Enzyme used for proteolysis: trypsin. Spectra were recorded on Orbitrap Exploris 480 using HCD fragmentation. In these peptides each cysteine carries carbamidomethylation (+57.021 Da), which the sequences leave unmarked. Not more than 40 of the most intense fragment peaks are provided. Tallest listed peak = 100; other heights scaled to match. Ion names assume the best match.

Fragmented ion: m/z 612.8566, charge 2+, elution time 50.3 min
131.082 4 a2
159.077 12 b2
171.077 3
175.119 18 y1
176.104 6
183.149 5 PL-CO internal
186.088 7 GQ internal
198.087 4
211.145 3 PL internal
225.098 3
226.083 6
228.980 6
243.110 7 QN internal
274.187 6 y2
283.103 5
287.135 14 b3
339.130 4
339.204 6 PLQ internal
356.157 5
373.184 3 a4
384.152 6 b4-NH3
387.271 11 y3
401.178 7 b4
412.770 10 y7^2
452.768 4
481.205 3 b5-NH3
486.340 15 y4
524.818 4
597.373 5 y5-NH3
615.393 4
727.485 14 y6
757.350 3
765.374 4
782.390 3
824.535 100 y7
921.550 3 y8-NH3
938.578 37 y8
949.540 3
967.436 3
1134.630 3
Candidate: TGQNPLQVLVR
Certainty: likely
Close rivals: TGQNPIQVLVR [long shot]
Leucine and isoleucine cannot be told apart here.